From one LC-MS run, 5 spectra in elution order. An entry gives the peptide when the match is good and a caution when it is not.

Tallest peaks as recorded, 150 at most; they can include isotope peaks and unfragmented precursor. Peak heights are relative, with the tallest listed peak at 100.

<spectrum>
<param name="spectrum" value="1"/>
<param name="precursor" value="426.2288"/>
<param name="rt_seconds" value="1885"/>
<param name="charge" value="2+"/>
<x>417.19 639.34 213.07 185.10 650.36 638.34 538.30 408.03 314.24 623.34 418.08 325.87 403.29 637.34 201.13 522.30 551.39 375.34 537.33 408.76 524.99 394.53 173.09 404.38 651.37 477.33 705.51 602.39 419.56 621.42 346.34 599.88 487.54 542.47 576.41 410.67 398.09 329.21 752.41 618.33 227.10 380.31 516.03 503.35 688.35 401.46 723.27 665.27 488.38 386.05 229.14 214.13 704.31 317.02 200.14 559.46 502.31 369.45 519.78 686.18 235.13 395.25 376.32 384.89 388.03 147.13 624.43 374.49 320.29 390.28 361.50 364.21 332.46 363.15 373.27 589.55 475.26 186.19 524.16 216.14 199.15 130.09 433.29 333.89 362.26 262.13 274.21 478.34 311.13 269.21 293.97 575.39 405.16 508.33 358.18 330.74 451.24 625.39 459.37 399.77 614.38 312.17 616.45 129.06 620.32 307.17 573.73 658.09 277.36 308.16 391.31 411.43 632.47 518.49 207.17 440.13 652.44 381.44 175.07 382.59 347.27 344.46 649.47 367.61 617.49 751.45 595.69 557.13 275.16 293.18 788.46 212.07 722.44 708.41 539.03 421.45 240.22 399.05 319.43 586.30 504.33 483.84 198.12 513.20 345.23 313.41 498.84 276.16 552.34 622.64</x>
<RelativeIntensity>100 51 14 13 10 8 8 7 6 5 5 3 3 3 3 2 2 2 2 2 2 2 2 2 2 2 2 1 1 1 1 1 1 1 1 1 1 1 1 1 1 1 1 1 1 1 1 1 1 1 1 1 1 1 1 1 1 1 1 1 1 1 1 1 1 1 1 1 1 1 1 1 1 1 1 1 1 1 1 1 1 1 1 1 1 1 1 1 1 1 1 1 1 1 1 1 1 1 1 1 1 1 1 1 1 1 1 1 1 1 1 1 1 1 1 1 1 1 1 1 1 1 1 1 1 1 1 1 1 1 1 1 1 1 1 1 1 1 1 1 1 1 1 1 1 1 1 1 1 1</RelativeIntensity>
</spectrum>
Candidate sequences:
  EAIYVEK - 0.50
Observed mass: 850.443 Da
Fragment matches: 375.34 is y3, 538.30 is y4, 201.13 is b2, 314.24 is b3, 417.19 is prec-H2O(2+)

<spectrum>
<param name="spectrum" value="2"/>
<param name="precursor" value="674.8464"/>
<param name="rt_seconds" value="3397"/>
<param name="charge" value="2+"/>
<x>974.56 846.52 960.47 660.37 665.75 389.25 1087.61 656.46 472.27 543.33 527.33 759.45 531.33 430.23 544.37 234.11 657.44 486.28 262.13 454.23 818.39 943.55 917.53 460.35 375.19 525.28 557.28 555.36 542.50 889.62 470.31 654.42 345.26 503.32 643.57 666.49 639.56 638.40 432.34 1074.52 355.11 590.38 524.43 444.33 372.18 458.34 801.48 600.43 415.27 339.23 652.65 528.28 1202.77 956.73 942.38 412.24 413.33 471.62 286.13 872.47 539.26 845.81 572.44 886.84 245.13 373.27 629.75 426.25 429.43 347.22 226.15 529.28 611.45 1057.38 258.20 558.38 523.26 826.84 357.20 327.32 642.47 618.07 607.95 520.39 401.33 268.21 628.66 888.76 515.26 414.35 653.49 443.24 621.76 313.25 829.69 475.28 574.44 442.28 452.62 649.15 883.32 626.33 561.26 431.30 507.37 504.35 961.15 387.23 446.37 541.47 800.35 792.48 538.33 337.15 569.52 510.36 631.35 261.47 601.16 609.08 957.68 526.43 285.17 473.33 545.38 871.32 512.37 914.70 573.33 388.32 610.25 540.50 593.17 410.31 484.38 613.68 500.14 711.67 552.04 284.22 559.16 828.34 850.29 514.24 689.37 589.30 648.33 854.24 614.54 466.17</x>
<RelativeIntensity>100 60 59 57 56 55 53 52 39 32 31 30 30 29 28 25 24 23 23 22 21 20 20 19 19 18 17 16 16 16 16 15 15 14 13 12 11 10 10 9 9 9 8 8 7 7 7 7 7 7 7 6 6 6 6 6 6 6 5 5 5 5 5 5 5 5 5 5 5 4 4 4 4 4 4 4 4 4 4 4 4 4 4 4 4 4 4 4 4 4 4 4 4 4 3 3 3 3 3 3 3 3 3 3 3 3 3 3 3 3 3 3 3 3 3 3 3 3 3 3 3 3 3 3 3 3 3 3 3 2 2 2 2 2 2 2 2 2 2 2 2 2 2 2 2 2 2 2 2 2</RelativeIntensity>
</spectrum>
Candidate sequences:
  (cam)-GFIGASVEAANQK - 0.60
Observed mass: 1347.678 Da
Fragment matches: 389.25 is y3, 460.35 is y4, 531.33 is y5, 660.37 is y6, 759.45 is y7, 846.52 is y8, 917.53 is y9, 974.56 is y10, 1087.61 is y11, 262.13 is b2, 375.19 is b3, 432.34 is b4, 503.32 is b5, 590.38 is b6, 689.37 is b7, 818.39 is b8, 889.62 is b9, 960.47 is b10, 1074.52 is b11, 258.20 is y2-NH3, 372.18 is y3-NH3, 442.28 is y4-H2O, 443.24 is y4-NH3, 357.20 is b3-H2O, 486.28 is b5-NH3, 234.11 is a2, 347.22 is a3, 475.28 is a5, 665.75 is prec-H2O(2+), 504.35 is b5+i

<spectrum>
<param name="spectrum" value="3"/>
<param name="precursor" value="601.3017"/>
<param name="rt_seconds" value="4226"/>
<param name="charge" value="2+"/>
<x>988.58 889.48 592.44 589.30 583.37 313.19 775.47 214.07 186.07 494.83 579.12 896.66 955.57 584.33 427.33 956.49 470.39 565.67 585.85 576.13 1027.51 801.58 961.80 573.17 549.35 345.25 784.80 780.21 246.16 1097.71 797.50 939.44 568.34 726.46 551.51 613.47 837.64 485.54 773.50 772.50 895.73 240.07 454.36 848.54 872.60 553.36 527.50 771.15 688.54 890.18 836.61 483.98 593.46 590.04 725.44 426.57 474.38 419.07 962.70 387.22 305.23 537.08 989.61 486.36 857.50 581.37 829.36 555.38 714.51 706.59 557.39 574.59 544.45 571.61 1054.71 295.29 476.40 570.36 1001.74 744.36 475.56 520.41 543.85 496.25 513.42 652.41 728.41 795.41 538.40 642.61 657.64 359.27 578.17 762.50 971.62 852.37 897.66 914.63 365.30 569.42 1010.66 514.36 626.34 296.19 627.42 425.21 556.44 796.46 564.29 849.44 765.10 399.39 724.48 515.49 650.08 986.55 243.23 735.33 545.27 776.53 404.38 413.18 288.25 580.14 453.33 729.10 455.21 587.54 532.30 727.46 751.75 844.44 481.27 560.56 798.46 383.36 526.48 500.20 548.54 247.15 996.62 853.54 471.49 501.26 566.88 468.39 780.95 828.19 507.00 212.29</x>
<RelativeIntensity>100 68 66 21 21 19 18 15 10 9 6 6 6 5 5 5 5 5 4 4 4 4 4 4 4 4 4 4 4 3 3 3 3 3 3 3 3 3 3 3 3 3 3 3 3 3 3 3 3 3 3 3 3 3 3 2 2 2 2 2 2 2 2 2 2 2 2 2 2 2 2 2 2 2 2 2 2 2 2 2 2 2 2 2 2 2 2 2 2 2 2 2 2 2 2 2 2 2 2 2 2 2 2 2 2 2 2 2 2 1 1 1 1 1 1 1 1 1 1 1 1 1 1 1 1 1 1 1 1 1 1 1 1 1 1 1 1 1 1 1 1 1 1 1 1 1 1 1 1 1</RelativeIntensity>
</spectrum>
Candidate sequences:
  NVVNWDEVAR - 0.99
PTMs: none | Precursor error: +0.1 ppm | Explained intensity: 54% | Bond coverage: 8 of 9 | Observed mass: 1200.589 Da | Peptide ends: one end was not made by the enzyme
Fragment matches: 246.16 is y2, 345.25 is y3, 474.38 is y4, 589.30 is y5, 775.47 is y6, 889.48 is y7, 988.58 is y8, 494.83 is y8(2+), 214.07 is b2, 313.19 is b3, 427.33 is b4, 613.47 is b5, 857.50 is b7, 956.49 is b8, 1027.51 is b9, 939.44 is b8-NH3, 186.07 is a2, 592.44 is prec-H2O(2+), 776.53 is y6+i, 989.61 is y8+i

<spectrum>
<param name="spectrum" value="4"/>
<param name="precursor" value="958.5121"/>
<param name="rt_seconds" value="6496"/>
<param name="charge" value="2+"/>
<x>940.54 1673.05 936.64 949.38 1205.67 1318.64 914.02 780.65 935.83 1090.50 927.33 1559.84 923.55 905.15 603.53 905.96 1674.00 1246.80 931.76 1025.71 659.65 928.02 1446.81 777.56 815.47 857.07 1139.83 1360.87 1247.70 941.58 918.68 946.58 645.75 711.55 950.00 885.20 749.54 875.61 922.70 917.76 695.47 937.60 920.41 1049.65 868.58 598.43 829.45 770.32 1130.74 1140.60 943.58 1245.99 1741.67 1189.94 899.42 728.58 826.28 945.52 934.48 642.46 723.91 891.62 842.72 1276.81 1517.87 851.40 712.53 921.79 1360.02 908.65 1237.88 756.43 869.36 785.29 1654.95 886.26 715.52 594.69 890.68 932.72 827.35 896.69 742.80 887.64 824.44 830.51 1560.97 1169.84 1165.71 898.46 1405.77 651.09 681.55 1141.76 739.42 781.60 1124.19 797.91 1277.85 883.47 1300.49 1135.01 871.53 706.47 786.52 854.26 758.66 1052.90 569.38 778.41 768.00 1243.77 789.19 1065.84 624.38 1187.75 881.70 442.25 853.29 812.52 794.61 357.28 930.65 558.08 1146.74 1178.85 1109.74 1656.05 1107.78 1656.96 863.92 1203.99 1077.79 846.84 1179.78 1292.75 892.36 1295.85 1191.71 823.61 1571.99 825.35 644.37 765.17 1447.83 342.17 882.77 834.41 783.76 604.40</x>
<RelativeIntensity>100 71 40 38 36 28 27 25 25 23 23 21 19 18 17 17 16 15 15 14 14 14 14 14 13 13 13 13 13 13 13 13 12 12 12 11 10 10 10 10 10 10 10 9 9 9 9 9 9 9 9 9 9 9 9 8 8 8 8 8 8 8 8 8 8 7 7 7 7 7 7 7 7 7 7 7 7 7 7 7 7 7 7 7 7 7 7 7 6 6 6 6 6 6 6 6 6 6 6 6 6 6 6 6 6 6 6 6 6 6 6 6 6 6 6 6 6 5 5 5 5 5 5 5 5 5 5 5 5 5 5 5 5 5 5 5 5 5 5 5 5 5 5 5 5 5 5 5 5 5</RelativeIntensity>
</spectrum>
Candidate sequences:
  (+26)-ELLEEHNAQDIQIIPK - 0.85
PTMs: an acetaldehyde adduct on the N-terminus | Precursor error: +2.4 ppm | Explained intensity: 32% | Bond coverage: 10 of 15 | Observed mass: 1915.010 Da
Fragment matches: 357.28 is y3, 598.43 is y5, 711.55 is y6, 1025.71 is y9, 1139.83 is y10, 1276.81 is y11, 1405.77 is y12, 777.56 is b6, 891.62 is b7, 1090.50 is b9, 1205.67 is b10, 603.53 is b10(2+), 1318.64 is b11, 1446.81 is b12, 1559.84 is b13, 780.65 is b13(2+), 1673.05 is b14, 936.64 is y8-H2O, 1517.87 is y13-NH3, 945.52 is b8-NH3, 1187.75 is b10-H2O, 1654.95 is b14-H2O, 749.54 is a6, 949.38 is prec-H2O(2+), 778.41 is b6+i, 937.60 is y8-H2O+i, 1277.85 is y11+i, 1447.83 is b12+i, 1560.97 is b13+i, 1674.00 is b14+i

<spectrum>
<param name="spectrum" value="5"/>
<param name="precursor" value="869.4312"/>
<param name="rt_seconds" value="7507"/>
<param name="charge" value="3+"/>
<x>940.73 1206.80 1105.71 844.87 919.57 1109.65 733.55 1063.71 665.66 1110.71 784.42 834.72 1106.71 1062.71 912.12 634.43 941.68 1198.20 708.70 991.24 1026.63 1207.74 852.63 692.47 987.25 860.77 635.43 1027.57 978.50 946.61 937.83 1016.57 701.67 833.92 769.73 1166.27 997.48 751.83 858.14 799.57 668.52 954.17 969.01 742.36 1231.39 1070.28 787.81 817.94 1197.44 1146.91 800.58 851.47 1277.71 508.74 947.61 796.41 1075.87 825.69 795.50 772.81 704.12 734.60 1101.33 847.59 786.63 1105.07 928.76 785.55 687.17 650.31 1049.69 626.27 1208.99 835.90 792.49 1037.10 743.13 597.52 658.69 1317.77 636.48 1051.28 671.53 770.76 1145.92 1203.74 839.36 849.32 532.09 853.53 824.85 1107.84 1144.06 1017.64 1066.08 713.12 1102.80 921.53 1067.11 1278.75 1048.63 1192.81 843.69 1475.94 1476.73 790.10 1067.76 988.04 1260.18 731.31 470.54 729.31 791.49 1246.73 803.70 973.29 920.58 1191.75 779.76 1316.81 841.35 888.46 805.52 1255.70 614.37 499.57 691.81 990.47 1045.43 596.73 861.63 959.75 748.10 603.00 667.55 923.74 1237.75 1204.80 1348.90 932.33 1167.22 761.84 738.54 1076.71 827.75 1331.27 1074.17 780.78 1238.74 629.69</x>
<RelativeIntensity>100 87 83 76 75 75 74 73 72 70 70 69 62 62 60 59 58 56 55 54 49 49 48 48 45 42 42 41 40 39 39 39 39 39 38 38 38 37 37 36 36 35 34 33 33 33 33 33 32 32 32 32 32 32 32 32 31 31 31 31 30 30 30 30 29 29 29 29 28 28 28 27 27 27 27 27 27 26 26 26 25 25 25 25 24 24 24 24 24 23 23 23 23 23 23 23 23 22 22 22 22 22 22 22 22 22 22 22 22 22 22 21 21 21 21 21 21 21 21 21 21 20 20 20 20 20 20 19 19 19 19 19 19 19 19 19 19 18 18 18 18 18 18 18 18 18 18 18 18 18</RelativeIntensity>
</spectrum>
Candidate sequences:
  (cam)-LKNEEIGVGFNAATGEWVNMIEK - 0.30
Observed mass: 2605.272 Da
Fragment matches: 634.43 is y5, 733.55 is y6, 919.57 is y7, 1048.63 is y8, 1105.71 is y9, 1206.80 is y10, 1277.71 is y11, 805.52 is y14(2+), 833.92 is y15(2+), 912.12 is y17(2+), 671.53 is b5, 940.73 is b8, 499.57 is b9(2+), 665.66 is b12(2+), 751.83 is b14(2+), 844.87 is b16(2+), 937.83 is b17(2+), 987.25 is b18(2+), 1109.65 is b20(2+), 1166.27 is b21(2+), 734.60 is y6+i, 920.58 is y7+i, 941.68 is b8+i, 1106.71 is y9+i, 1207.74 is y10+i, 1278.75 is y11+i

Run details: The sample was sourced from Bacillus subtilis subsp. subtilis str. 168. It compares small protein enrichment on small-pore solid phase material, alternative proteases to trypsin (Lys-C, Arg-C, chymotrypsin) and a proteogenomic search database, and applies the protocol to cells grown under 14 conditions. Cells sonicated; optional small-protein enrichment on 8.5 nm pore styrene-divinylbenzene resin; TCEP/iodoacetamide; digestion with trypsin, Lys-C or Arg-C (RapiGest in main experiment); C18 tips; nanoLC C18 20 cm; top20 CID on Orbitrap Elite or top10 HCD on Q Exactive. Conditions of this sample: strain: 168 trp+; material: cells; extract: trypsin digest; method: LTQ Orbitrap Elite, CID. Protein cleavage by trypsin. The fragmentation method was CID. Fragment tolerance: 0.5 m/z.